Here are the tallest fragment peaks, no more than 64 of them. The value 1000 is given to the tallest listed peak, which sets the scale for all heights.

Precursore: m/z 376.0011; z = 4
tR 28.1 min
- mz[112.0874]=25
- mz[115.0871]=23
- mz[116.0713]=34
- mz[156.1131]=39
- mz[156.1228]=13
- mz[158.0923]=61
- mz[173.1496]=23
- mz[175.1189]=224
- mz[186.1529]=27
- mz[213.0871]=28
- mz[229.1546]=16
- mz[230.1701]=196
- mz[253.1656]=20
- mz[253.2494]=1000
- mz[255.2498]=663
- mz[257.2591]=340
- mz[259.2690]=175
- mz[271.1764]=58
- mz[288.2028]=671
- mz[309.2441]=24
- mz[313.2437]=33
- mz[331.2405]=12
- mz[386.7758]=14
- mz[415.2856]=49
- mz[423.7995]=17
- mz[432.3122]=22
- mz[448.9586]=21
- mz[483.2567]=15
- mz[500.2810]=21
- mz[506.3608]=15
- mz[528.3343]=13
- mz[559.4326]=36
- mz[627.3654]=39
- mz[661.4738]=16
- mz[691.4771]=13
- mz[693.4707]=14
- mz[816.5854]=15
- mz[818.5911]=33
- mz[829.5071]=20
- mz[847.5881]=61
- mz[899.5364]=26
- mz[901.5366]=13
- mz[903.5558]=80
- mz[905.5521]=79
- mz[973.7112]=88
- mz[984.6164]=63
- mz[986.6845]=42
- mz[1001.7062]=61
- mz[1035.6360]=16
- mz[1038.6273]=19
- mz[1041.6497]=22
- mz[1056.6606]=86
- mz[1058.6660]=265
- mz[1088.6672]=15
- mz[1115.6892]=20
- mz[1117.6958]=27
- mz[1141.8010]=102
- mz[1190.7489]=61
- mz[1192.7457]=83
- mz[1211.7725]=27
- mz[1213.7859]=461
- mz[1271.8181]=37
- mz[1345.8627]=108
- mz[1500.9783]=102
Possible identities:
- (tmt)-K(tmt)GK(tmt)PDLR | 0.90
PTMs: a TMT 6/10/11-plex tag on the N-terminus, a TMT 6/10/11-plex tag on K1 and a TMT 6/10/11-plex tag on K3 | Mass error: -0.2 ppm | Explained intensity: 34% | Cleavages seen: 3 of 6 | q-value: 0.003 | Protein's organism: Pisum sativum | Residues the ladder does not order: K1-K3, P4-D5
Peak annotations: y1 175.1189; y2 288.2028; y4 500.2810; b3 1001.7062; b5 1213.7859; y1-NH3 158.0923; y2-NH3 271.1764; y4-NH3 483.2567; a1 559.4326; a3 973.7112; parent 1500.9783; GK(tmt)PD internal 627.3654; imm(R-NH3) 112.0874; whole tag 230.1701

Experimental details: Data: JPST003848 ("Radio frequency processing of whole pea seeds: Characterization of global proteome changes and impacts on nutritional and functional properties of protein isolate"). The sample was taken from Lathyrus oleraceus subsp. oleraceus. Yellow pea seeds were treated with radio frequency processing and the protein isolate was analysed by TMT-labelled global proteomics. Runs are fractions of two TMT plexes; the mixed conditions are labelled within each run. Proteolysis: trypsin. Instrument | Q Exactive.